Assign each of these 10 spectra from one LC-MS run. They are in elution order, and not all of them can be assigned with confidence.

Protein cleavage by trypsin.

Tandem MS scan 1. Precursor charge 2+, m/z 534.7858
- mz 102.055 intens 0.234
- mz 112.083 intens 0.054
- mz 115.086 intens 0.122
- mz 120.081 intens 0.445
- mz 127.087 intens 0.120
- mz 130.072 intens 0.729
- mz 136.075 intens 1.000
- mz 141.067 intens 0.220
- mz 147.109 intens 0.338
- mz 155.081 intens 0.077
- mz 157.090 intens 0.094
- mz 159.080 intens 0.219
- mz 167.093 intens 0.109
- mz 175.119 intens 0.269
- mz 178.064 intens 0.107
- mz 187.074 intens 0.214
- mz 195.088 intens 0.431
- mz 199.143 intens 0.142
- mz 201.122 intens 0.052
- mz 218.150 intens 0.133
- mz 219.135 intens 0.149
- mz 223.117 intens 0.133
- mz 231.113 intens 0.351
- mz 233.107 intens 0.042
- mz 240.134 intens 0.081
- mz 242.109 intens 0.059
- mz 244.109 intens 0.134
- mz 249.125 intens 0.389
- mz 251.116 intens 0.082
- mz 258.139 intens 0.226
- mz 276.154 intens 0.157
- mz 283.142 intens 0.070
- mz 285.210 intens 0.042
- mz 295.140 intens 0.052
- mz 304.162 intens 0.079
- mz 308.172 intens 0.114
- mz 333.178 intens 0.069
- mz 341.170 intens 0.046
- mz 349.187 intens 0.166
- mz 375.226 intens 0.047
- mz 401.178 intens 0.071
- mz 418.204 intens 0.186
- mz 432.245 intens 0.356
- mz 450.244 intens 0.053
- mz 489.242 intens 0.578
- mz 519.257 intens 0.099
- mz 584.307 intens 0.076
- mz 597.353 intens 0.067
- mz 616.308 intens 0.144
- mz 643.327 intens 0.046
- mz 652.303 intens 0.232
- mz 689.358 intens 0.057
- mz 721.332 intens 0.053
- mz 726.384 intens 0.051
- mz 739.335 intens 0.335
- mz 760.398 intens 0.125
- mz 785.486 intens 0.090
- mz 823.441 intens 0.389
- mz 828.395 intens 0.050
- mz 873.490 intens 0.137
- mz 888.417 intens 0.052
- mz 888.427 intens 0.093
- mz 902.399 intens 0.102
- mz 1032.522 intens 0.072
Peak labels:
y2 +AK: 218.150
y3 +D: 333.178
y4 +W: 519.257
y6 +AV: 689.358
y7 +A: 760.398
y8 +L: 873.490
b2 +GH: 195.088
b3 +L: 308.172
b5 +AA: 450.244
y2-NH3: 201.122
a2: 167.093
Likeliest peptide: GHLAAVWDAK as its M+1 isotope, probability 0.90
Precursor neutral mass: 1067.557 Da (M+1 peak)

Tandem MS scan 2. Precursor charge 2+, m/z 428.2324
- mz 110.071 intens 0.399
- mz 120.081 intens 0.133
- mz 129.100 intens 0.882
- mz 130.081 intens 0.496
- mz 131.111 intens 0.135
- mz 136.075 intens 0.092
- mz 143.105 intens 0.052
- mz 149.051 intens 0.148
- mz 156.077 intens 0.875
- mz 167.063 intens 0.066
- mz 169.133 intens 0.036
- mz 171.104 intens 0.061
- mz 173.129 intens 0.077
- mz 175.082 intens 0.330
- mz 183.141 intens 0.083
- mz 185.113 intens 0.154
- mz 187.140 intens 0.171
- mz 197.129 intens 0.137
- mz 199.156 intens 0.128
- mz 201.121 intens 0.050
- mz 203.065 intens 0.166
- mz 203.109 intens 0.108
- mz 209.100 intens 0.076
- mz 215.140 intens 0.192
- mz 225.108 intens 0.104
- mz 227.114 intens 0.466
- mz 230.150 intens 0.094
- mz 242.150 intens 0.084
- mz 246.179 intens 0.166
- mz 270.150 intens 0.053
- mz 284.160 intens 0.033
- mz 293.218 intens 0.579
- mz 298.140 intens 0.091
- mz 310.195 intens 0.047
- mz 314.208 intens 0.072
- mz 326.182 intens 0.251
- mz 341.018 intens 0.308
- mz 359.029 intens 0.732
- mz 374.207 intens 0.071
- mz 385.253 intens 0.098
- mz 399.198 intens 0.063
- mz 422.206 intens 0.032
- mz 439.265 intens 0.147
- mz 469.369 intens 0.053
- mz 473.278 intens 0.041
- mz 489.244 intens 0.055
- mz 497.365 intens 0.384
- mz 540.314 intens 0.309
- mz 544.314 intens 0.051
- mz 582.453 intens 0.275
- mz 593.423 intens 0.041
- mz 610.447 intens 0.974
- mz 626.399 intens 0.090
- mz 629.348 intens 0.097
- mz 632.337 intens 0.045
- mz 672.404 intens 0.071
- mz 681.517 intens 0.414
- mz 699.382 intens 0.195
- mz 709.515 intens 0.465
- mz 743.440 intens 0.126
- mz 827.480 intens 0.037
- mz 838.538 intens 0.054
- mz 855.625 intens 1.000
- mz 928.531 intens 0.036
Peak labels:
y1 +H: 156.077
y2 +A: 227.114
y3 +V: 326.182
y4 +I: 439.265
y5 +T: 540.314
b2 +DS: 203.065
b6: 629.348
b3-H2O: 298.140
int(TIV): 314.208
immonium H: 110.071
Likeliest peptide: DSLTIVAH, probability 0.99
Precursor neutral mass: 854.450 Da

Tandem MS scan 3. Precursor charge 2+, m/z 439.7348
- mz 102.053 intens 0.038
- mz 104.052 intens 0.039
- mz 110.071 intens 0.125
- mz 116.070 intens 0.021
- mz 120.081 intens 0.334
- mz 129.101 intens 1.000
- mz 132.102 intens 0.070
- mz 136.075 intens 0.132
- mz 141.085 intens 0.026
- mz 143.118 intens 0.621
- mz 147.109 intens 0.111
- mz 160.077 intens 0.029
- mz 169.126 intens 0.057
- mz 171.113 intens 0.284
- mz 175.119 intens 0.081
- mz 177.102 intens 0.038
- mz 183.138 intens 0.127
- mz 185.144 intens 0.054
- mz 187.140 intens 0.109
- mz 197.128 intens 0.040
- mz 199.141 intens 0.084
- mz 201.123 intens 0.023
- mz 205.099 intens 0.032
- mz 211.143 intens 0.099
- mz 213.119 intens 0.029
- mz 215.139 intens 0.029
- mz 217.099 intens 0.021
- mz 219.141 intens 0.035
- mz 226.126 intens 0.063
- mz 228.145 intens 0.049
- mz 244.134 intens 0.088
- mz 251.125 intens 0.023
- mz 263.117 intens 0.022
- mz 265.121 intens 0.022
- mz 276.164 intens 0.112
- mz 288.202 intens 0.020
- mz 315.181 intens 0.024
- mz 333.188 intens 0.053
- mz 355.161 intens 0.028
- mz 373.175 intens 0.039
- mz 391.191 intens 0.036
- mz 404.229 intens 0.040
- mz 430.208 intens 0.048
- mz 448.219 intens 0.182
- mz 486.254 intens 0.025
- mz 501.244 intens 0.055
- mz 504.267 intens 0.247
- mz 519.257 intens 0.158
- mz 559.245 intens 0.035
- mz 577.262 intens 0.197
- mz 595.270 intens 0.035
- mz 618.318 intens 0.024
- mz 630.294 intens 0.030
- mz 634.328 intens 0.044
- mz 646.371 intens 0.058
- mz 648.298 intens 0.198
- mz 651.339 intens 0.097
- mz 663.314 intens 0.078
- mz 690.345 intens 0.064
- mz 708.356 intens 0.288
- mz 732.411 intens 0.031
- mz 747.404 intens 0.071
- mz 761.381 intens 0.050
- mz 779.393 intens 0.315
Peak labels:
y1 +I: 132.102
y4 +KDE: 504.267
y5 +F: 651.339
y6 +G: 708.356
y7 +A: 779.393
b2 +VA: 171.113
b6: 618.318
y4-H2O: 486.254
y6-H2O: 690.345
y7-H2O: 761.381
a2: 143.118
int(AGFK): 404.229
int(GFKD): 448.219
immonium F: 120.081
Likeliest peptide: VAGFKDEI, probability 0.99
Precursor neutral mass: 877.455 Da

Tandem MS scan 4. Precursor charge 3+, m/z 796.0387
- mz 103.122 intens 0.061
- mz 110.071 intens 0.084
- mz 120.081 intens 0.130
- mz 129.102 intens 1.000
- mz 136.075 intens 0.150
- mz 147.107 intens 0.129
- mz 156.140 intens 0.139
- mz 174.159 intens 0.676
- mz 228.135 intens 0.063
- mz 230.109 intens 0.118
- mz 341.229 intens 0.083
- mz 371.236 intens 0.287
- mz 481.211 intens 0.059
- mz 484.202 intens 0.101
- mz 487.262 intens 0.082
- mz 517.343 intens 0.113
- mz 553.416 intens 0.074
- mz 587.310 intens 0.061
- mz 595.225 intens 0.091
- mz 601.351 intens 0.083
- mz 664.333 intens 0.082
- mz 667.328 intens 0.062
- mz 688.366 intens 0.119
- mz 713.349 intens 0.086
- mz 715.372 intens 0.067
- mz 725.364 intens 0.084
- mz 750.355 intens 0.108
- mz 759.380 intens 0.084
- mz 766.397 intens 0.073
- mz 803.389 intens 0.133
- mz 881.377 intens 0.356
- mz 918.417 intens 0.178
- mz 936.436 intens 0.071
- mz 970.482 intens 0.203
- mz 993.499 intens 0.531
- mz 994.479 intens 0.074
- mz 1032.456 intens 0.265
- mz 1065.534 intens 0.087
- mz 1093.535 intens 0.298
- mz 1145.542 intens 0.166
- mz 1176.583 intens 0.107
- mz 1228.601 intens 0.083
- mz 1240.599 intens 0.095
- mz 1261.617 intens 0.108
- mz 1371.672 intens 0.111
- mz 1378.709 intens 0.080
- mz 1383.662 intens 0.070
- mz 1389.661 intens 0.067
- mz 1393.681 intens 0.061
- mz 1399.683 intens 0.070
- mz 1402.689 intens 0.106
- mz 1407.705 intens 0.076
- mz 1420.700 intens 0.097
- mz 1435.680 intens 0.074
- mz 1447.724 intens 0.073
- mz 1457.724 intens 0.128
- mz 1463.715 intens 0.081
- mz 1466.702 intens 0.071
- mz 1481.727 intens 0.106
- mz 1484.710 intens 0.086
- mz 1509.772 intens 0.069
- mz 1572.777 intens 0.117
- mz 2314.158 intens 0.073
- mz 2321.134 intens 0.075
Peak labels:
y3 +PVR: 371.236
y5 +TD: 587.310
y6 +T: 688.366
y7 +D: 803.389
y8 +D: 918.417
y9 +N: 1032.456
y10 +L: 1145.542
b7: 881.377
b8 +I: 994.479
b9 +V: 1093.535
a9: 1065.534
immonium Y: 136.075
Likeliest peptide: YGYRPEDIVM[+15.9949]LNDDTTDPVR as its M+1 isotope, probability 0.99
Precursor neutral mass: 2385.094 Da (M+1 peak)

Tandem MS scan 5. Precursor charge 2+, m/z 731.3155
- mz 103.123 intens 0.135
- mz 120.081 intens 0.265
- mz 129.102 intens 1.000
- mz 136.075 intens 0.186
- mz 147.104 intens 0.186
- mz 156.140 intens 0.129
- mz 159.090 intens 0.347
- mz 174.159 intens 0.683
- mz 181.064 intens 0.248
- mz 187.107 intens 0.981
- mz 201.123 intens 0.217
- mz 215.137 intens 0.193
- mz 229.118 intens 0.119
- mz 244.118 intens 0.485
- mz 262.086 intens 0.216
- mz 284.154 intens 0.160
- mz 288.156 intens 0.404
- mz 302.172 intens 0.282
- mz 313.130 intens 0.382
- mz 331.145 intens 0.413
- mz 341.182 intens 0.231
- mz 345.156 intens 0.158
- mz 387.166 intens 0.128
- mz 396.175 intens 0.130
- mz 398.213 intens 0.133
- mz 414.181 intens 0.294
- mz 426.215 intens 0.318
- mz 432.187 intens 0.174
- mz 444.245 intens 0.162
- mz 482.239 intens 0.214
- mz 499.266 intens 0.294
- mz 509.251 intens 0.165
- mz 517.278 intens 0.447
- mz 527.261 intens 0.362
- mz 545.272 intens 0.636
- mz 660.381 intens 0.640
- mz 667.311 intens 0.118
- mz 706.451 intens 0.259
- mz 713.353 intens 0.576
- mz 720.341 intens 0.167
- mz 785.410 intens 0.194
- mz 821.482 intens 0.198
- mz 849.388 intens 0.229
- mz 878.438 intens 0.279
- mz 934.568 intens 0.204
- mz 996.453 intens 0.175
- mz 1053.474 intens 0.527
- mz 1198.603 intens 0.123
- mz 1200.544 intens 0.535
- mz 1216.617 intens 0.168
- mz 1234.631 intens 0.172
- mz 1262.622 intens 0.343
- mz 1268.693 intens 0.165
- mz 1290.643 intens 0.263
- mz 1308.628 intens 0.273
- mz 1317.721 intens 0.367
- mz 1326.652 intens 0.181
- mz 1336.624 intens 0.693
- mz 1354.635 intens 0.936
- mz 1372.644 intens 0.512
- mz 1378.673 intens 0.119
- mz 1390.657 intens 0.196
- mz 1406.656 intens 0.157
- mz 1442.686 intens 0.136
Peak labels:
y6: 720.341
y7 +E: 849.388
y8 +F: 996.453
y9 +G: 1053.474
y10 +F: 1200.544
b2 +NM[+15.9949]: 262.086
b3-CH4SO: 345.156
immonium F: 120.081
immonium W: 159.090
Likeliest peptide: NM[+15.9949]FGFENW[+31.9898]VGGR, probability 0.35; another sequence or form, probability 0.65
Precursor neutral mass: 1460.616 Da

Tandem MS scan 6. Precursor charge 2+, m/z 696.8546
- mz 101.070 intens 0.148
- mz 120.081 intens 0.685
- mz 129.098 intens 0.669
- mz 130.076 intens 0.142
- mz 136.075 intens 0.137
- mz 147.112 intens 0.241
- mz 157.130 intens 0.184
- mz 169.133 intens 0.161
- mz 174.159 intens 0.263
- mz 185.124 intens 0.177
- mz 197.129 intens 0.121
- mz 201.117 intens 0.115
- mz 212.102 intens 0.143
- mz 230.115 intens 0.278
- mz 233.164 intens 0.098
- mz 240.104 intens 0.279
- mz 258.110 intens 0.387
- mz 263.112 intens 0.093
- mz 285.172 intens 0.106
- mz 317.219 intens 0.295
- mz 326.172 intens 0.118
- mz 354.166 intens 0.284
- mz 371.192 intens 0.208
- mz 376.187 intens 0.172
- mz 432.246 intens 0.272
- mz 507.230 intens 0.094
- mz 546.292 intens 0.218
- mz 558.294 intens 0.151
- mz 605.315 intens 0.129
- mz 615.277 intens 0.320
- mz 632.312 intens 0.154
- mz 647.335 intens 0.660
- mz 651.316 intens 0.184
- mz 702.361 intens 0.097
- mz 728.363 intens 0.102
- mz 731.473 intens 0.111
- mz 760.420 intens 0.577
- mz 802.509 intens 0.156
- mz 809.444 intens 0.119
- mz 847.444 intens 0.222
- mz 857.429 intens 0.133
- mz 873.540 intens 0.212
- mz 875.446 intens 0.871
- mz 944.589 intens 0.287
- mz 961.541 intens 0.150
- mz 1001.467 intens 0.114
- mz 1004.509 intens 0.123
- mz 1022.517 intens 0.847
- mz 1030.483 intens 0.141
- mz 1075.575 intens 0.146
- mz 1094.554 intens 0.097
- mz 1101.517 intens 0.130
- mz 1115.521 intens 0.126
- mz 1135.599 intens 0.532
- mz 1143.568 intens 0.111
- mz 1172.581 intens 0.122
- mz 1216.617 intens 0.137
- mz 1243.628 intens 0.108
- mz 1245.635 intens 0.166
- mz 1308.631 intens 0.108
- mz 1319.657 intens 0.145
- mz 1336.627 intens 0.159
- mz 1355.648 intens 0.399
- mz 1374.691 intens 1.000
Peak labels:
y1 +K: 147.112
y3 +GL: 317.219
y4 +N[+0.9840]: 432.246
y5 +N: 546.292
y6 +T: 647.335
y7 +I: 760.420
y8 +D: 875.446
y9 +F: 1022.517
y10 +L: 1135.599
b2 +QE: 258.110
b3 +L: 371.192
y8-H2O: 857.429
y9-H2O: 1004.509
b3-NH3: 354.166
b5-H2O: 615.277
b6-H2O: 728.363
a1: 101.070
a2: 230.115
int(LFD): 376.187
immonium F: 120.081
Likeliest peptide: QELFDITNN[+0.9840]GLK, probability 0.99
Precursor neutral mass: 1391.695 Da

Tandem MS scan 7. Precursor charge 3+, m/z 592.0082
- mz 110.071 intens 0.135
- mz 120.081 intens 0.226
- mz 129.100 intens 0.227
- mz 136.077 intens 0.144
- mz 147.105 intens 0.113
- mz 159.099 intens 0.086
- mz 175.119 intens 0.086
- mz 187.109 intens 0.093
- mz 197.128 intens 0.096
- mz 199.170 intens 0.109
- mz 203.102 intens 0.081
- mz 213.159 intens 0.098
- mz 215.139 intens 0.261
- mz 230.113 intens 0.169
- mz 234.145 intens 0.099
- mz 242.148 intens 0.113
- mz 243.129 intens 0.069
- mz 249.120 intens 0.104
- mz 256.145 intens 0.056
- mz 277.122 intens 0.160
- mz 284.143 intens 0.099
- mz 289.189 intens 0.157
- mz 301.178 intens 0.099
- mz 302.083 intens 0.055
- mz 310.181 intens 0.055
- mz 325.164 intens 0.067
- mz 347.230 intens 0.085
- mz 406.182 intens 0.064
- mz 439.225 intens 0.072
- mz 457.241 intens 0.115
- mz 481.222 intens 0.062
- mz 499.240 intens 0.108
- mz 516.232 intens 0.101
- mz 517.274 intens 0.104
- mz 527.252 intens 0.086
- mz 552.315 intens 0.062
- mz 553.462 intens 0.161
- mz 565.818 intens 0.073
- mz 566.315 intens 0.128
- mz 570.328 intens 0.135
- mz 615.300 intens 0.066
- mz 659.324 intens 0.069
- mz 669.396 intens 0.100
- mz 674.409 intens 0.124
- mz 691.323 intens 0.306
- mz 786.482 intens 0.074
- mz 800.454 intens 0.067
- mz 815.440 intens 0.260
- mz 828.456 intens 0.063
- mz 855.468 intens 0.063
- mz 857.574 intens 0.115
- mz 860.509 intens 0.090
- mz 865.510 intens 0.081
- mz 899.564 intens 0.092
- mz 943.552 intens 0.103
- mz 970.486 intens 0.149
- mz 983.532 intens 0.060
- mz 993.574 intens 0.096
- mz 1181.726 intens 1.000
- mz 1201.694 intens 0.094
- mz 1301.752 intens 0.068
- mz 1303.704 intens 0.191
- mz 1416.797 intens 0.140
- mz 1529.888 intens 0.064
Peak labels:
y2 +SK: 234.145
y3 +L: 347.230
y7: 865.510
y8 +Q: 993.574
y9²⁺ +H: 565.818
a2: 215.139
immonium H: 110.071
immonium Y: 136.077
y9²⁺ M+1: 566.315
Likeliest peptide: ELLITAHQYLIELSK as its M+3 isotope, probability 0.70; another sequence or form, probability 0.30
Precursor neutral mass: 1773.003 Da (M+3 peak)

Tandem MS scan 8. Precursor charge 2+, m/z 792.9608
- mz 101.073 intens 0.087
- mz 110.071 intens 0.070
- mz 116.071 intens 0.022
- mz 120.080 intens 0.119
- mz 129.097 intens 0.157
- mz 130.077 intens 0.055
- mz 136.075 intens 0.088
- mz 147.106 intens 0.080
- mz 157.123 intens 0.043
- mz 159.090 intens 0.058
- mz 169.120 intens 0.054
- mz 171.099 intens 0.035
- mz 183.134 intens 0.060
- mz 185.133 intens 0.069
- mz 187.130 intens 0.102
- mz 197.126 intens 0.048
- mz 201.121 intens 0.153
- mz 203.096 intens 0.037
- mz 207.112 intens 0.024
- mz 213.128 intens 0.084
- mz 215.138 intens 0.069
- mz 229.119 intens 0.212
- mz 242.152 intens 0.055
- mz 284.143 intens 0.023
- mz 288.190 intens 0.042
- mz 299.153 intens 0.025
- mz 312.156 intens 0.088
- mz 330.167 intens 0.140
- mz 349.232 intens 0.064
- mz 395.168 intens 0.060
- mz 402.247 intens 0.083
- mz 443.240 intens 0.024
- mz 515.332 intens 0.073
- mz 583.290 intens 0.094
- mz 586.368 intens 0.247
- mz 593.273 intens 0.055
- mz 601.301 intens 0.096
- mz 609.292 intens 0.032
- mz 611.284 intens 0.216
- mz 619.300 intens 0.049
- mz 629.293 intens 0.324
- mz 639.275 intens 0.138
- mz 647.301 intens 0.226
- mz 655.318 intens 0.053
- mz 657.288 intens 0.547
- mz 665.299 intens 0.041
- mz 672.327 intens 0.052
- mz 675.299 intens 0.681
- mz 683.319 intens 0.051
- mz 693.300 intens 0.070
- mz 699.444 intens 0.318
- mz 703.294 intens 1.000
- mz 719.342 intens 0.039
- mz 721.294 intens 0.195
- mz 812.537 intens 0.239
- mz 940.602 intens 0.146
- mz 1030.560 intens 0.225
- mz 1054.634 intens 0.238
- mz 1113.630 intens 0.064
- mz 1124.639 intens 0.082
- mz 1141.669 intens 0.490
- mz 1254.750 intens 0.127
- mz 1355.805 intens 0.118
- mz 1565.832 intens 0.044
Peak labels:
y3 +NLR: 402.247
y4 +L: 515.332
y5 +A: 586.368
y6 +L: 699.444
y7 +L: 812.537
y8 +Q: 940.602
y9 +N: 1054.634
y10 +S: 1141.669
y11 +L: 1254.750
y12 +T: 1355.805
b2 +VE: 229.119
b3 +T: 330.167
y10-NH3: 1124.639
b3-H2O: 312.156
a2: 201.121
Likeliest peptide: VETLSNQLLALNLR as its M+1 isotope, probability 0.99
Precursor neutral mass: 1583.907 Da (M+1 peak)

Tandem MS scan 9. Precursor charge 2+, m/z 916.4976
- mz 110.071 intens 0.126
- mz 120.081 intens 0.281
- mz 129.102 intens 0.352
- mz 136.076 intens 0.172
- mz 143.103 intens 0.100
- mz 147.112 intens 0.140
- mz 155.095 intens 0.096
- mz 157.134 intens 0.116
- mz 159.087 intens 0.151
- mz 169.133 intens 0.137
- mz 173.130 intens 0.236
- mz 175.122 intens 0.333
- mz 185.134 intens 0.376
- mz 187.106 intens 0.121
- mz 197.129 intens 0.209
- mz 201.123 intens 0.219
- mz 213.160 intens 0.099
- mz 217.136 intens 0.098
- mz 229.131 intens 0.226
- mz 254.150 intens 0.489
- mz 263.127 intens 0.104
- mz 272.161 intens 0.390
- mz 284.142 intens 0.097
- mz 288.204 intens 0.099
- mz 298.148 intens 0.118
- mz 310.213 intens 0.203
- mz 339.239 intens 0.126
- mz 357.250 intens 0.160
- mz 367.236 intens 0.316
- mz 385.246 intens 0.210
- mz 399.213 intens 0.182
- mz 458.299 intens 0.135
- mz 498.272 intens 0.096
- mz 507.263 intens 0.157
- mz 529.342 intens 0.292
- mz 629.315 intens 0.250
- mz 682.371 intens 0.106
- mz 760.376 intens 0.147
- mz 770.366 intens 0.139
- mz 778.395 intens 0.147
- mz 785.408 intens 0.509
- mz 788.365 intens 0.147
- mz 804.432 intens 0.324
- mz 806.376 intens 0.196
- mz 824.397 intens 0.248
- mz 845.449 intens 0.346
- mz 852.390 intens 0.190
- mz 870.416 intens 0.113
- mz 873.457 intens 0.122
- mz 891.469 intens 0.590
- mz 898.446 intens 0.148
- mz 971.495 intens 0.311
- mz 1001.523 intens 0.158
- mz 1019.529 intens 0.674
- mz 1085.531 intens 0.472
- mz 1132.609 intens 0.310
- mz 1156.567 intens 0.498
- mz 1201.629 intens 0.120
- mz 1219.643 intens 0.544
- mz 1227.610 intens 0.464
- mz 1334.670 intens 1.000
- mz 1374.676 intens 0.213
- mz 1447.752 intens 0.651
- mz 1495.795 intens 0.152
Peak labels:
y1 +R: 175.122
y2 +L: 288.204
y5 +AGI: 529.342
y7 +GW[+31.9898]: 804.432
y8 +S: 891.469
y9 +Q: 1019.529
y10 +L: 1132.609
y11 +S: 1219.643
y12 +D: 1334.670
y13 +I: 1447.752
b3 +LAS: 272.161
b4 +I: 385.246
b13: 1374.676
y8-H2O: 873.457
y9-H2O: 1001.523
y11-H2O: 1201.629
b3-H2O: 254.150
b4-H2O: 367.236
b7-H2O: 682.371
a2: 157.134
a4: 357.250
int(SI-CO): 173.130
int(SI): 201.123
Likeliest peptide: LASIIDSLQSGW[+31.9898]AGILR, probability 0.85; another sequence or form, probability 0.15
Precursor neutral mass: 1830.981 Da

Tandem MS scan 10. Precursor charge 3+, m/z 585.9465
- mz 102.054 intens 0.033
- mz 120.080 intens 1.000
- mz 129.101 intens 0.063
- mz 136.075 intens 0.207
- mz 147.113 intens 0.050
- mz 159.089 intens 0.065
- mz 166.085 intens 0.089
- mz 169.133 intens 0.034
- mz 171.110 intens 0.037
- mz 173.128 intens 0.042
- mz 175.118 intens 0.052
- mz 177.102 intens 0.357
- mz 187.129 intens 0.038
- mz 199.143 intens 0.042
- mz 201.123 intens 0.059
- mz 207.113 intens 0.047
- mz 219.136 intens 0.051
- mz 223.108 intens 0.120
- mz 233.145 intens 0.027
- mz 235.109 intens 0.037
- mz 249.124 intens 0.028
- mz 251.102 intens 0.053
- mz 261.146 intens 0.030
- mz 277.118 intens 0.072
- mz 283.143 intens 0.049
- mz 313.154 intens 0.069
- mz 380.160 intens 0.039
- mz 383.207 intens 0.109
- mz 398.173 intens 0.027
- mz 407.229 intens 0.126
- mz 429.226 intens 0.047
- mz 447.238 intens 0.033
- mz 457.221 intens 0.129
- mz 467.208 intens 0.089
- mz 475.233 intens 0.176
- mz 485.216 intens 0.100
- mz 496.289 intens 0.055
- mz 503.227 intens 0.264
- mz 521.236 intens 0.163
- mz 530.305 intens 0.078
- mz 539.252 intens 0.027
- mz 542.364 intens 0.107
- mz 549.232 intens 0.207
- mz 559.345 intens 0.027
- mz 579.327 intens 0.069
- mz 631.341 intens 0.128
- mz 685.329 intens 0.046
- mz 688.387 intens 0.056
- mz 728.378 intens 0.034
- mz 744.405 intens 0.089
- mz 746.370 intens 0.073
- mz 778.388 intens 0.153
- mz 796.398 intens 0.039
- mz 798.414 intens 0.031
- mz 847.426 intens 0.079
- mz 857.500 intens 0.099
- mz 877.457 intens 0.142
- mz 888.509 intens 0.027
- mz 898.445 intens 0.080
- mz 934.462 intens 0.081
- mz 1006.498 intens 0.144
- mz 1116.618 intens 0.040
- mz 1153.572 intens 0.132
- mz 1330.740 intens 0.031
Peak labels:
y1 +K: 147.113
y3 +PY: 407.229
y6 +FSH: 778.388
y7 +V: 877.457
y8 +E: 1006.498
y9 +F: 1153.572
y1-H2O: 129.101
a2: 177.102
int(FSY-H2O): 380.160
int(FSY): 398.173
int(SHPY): 485.216
int(YFEV): 539.252
immonium E: 102.054
immonium F: 120.080
immonium Y: 136.075
Likeliest peptide: GFFSYFEVFSHPYK as its M+1 isotope, probability 0.90
Precursor neutral mass: 1754.818 Da (M+1 peak)